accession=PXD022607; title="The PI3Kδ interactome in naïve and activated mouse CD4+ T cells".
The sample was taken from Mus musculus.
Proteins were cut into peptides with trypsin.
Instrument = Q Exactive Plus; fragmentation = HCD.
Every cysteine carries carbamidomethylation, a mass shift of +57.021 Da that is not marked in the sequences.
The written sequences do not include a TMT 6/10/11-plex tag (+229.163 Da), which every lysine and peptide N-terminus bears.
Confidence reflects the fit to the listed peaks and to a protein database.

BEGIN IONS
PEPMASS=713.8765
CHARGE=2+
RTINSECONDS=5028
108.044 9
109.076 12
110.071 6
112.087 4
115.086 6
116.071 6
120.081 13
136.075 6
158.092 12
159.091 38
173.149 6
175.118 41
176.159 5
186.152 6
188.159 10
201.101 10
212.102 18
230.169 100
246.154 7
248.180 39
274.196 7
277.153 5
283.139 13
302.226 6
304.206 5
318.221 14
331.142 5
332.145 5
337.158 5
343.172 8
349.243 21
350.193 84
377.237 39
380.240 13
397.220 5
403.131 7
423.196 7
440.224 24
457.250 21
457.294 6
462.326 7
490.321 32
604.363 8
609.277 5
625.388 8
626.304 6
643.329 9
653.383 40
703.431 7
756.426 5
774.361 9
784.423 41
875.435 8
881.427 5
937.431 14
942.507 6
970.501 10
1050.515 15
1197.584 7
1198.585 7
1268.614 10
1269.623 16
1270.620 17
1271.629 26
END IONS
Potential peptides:
1. FLYMWPNAR - confident
Modified residues: only the fixed ones
Theoretical neutral mass: 1425.7430 Da
Precursor mass error: -3.2 ppm
Intensity explained: 59%
Bond coverage: 7 of 8
Protein's organism: Mus musculus
Measured neutral mass: 1425.738 Da
Stretches of unproven order: P6-N7
Fragment assignments: immonium R-NH3 = 112.087, immonium F = 120.081, immonium Y = 136.075, y1-NH3 = 158.092, immonium W = 159.091, y1 = 175.118, internal PN = 212.102, cleaved tag = 230.169, y2 = 246.154, internal LY = 277.153, internal PNA = 283.139, y3-NH3 = 343.172, a1 = 349.243, b1 = 377.237, y4-NH3 = 440.224, y4 = 457.250, a2 = 462.326, b2 = 490.321, a3 = 625.388, y5-NH3 = 626.304, y5 = 643.329, b3 = 653.383, a4 = 756.426, y6 = 774.361, b4 = 784.423, y7 = 937.431, a5 = 942.507, b5 = 970.501, y8 = 1050.515